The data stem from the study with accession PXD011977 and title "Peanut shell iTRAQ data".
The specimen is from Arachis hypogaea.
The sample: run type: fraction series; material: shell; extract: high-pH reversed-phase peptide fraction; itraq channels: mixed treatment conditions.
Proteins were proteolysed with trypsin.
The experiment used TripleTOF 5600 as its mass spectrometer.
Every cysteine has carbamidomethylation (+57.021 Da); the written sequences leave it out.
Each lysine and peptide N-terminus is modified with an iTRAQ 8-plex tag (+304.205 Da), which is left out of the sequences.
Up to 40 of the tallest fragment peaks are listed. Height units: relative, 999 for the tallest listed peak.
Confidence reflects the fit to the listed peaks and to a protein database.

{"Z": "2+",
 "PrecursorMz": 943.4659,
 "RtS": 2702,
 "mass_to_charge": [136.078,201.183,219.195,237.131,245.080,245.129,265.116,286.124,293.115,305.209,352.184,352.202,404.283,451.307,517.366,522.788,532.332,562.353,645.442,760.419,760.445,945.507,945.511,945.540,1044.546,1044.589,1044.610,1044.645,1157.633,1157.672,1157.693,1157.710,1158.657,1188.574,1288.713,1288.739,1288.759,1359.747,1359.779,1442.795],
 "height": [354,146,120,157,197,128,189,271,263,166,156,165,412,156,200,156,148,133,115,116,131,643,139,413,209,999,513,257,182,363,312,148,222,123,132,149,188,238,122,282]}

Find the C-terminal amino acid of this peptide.
It is aspartate (D).

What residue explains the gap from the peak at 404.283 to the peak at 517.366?
Gap 113.083: leucine or isoleucine (L/I), residue mass 113.084.

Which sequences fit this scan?
* VIENANVIMATYED | very high, 99%

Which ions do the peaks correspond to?
b7 (1044.589) | b6 (945.540) | b1 (404.283) | Y immonium (136.078) | b8 (1157.693) | b11-H2O (1442.795) | b10 (1359.747) | b2 (517.366) | y2-H2O (245.080) | whole tag (305.209) | b9 (1288.713) | b4 (760.445)